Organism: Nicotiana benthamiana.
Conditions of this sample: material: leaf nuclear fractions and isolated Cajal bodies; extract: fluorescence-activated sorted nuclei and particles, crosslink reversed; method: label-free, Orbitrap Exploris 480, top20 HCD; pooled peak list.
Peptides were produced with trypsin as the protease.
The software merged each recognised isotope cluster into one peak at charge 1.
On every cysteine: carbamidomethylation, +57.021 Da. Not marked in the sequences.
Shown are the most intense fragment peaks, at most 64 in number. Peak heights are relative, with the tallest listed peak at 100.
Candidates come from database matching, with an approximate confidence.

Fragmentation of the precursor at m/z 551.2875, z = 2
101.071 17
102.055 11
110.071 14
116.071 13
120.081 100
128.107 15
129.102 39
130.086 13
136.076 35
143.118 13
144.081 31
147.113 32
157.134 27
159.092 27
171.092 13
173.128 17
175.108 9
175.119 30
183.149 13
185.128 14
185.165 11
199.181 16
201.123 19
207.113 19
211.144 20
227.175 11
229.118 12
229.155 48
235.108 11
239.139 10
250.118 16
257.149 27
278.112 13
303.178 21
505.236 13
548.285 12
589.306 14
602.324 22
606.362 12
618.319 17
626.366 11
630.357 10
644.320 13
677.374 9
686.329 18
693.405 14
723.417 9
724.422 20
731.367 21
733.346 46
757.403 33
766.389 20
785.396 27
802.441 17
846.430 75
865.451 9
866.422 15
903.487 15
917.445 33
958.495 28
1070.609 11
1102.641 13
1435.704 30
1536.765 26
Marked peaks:
y(7) 917.445
y(1) 175.119
immonium W 159.092
a(2) 157.134
y(5) 602.324
y(6) 731.367
y(2) 303.178
immonium Q 101.071
b(2) 185.128
immonium E 102.055
Candidate: AIWEAIDQR, probability 0.80
Observed mass: 1100.560 Da